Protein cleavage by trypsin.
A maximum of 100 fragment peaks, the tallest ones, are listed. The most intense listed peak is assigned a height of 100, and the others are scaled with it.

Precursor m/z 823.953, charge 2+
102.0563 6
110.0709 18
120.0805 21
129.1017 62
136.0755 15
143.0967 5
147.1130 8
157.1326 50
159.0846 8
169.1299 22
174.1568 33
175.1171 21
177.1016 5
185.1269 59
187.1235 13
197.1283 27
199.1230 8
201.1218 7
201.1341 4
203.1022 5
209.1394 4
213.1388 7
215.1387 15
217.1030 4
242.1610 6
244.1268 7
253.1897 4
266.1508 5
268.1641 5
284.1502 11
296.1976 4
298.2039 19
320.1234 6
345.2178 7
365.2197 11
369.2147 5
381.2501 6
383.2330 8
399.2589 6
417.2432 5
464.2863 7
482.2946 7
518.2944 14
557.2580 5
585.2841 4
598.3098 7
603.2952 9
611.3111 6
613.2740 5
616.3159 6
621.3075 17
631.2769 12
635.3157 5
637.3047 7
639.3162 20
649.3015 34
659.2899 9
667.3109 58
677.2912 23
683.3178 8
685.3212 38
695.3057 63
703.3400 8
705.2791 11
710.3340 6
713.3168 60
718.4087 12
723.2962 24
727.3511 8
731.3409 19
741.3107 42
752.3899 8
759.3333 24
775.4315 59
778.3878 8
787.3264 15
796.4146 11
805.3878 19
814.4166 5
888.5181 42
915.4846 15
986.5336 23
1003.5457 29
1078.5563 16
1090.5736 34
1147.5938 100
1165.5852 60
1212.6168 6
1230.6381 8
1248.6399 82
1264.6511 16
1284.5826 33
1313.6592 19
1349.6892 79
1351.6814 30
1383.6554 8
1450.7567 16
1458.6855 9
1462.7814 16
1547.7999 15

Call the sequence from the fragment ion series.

The precursor has m/z 823.953 and charge 2+, which gives a neutral mass of 1645.891 Da.

Take water plus a proton (19.018) as the start and read the y series from the C-terminus:
y1 175.1171: +156.0993 = R
y3 417.2432: +242.1261 = a gap, perhaps E + L/I, or K + N
y4 518.2944: +101.0512 = T
y6 718.4087: +200.1143 = a gap, perhaps L/I + S, or T + V
y7 775.4315: +57.0228 = G
y8 888.5181: +113.0866 = L/I
y9 1003.5457: +115.0276 = D
y10 1090.5736: +87.0279 = S
y11 1147.5938: +57.0202 = G
y12 1248.6399: +101.0461 = T
y13 1349.6892: +101.0493 = T
y14 1462.7814: +113.0922 = L/I
Mass difference, last y ion to MH+: 184.12 = a gap, perhaps A + L/I

b-ion series, N-terminus onward, starting at 1.007 (a proton):
b2 185.1269: +184.1196 = a gap, perhaps A + L/I
b4 399.2589: +214.1320 = a gap, perhaps L/I + T
b(n) 1230.6381: +831.3792 = a stretch that the mass alone does not identify
Step from the final b ion to the whole peptide (MH+ - H2O): 398.25 = a stretch that the mass alone does not identify

What the steps support is [184.1196]LTTGSDLG[200.1143]T[242.1261]R; they leave the rest open. Read L as L or I.

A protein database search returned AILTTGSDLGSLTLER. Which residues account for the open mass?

Gap 184.1196 -> AI (184.121)
Gap 200.1143 -> SL (200.116)
Gap 242.1261 -> LE (242.127)
Its calculated mass is 1645.889 Da, and the precursor gives 1645.891.

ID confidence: 99%
Fragment annotation:
ion	m/z
Imm-E	102.0563
a2	157.1326
y1	175.1171
b2	185.1269
b4-H2O	381.2501
b4	399.2589
y3	417.2432
b5-H2O	482.2946
y4	518.2944
y12-NH3 2+	616.3159
y6	718.4087
y7	775.4315
y8	888.5181
y9-NH3	986.5336
y9	1003.5457
y10	1090.5736
y11	1147.5938
b13	1230.6381
y12	1248.6399
y13	1349.6892
y14	1462.7814